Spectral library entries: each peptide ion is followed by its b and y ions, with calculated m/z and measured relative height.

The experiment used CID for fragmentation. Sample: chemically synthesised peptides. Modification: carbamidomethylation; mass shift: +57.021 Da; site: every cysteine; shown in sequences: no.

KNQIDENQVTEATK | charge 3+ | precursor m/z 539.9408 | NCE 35
1. (243.145, 2) b_2
2. (248.160, 3) y_2
3. (275.148, 3) y_5++
4. (319.198, 4) y_3
5. (324.682, 6) y_6++
6. (364.682, 2) b_6++
7. (371.204, 5) b_3
8. (388.711, 6) y_7++
9. (421.704, 12) b_7++
10. (445.733, 7) y_8++
11. (448.240, 12) y_4
12. (484.288, 15) b_4
13. (485.733, 64) b_8++
14. (510.254, 3) y_9++
15. (549.288, 100) y_5
16. (567.767, 13) y_10++
17. (585.791, 7) b_10++
18. (599.315, 10) b_5
19. (624.309, 5) y_11++
20. (648.356, 66) y_6
21. (650.312, 5) b_11++
22. (685.831, 7) b_12++
23. (728.357, 14) b_6
24. (736.355, 18) b_13++
25. (745.360, 1) y_13++
26. (776.415, 8) y_7
27. (842.400, 8) b_7
28. (890.458, 2) y_8
29. (970.459, 5) b_8

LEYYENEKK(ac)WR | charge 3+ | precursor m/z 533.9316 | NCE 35
1. (243.134, 10) b_2
2. (406.197, 1) b_3
3. (516.267, 2) y_7++
4. (597.799, 8) y_8++
5. (679.330, 100) y_9++
6. (743.852, 11) y_10++

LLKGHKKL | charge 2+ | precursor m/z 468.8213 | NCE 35
1. (227.175, 8) b_2
2. (260.197, 19) y_2
3. (339.227, 6) b_6++
4. (355.270, 40) b_3
5. (388.292, 11) y_3
6. (403.274, 100) b_7++
7. (412.292, 65) b_4
8. (525.351, 5) y_4
9. (549.351, 13) b_5
10. (582.372, 34) y_5
11. (677.446, 34) b_6
12. (710.467, 33) y_6
13. (805.541, 2) b_7
14. (823.551, 4) y_7

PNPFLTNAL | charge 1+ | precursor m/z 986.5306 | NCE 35
1. (418.230, 1) y_4
2. (456.224, 8) b_4
3. (531.314, 3) y_5
4. (569.308, 21) b_5
5. (670.356, 19) b_6
6. (678.382, 3) y_6
7. (775.435, 100) y_7
8. (784.399, 22) b_7
9. (855.436, 69) b_8
10. (889.478, 3) y_8

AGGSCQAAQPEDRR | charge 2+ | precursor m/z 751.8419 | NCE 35
1. (331.220, 100) y_2
2. (433.150, 2) b_5
3. (436.223, 2) y_7++
4. (446.247, 14) y_3
5. (535.771, 7) y_9++
6. (561.209, 6) b_6
7. (575.290, 8) y_4
8. (615.786, 6) y_10++
9. (632.246, 19) b_7
10. (659.302, 7) y_11++
11. (672.342, 27) y_5
12. (687.813, 16) y_12++
13. (703.283, 34) b_8
14. (716.323, 15) y_13++
15. (800.401, 2) y_6
16. (831.341, 63) b_9
17. (871.438, 3) y_7
18. (1057.437, 6) b_11
19. (1172.464, 52) b_12
20. (1328.565, 16) b_13

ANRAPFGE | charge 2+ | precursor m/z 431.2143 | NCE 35
1. (148.060, 18) y_1
2. (186.087, 4) b_2
3. (205.082, 53) y_2
4. (255.643, 2) b_5++
5. (329.177, 8) b_6++
6. (342.188, 22) b_3
7. (352.150, 11) y_3
8. (357.688, 21) b_7++
9. (395.696, 4) y_7++
10. (413.226, 83) b_4
11. (449.203, 59) y_4
12. (510.278, 9) b_5
13. (520.240, 18) y_5
14. (657.347, 100) b_6
15. (676.341, 15) y_6
16. (714.368, 41) b_7
17. (790.384, 3) y_7

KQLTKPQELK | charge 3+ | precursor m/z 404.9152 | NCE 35
1. (147.113, 5) y_1
2. (257.161, 1) b_2
3. (260.197, 40) y_2
4. (307.679, 25) y_5++
5. (370.245, 4) b_3
6. (371.727, 5) y_6++
7. (389.239, 1) y_3
8. (422.250, 6) y_7++
9. (471.293, 8) b_4
10. (477.274, 40) b_8++
11. (478.792, 38) y_8++
12. (517.298, 3) y_4
13. (533.816, 37) b_9++
14. (542.822, 100) y_9++
15. (599.388, 4) b_5
16. (614.351, 21) y_5
17. (742.446, 2) y_6
18. (843.493, 4) y_7

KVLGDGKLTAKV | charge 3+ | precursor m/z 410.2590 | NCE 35
1. (228.171, 2) b_2
2. (246.181, 3) y_2
3. (266.179, 4) y_5++
4. (285.666, 1) b_6++
5. (317.218, 3) y_3
6. (330.226, 2) y_6++
7. (341.255, 7) b_3
8. (349.713, 8) b_7++
9. (358.737, 100) y_7++
10. (418.266, 8) y_4
11. (444.761, 6) y_9++
12. (492.298, 9) b_10++
13. (501.303, 31) y_10++
14. (513.303, 41) b_5
15. (531.350, 15) y_5
16. (550.837, 30) y_11++
17. (556.345, 37) b_11++
18. (570.325, 2) b_6
19. (698.420, 4) b_7
20. (888.515, 2) y_9
21. (983.588, 1) b_10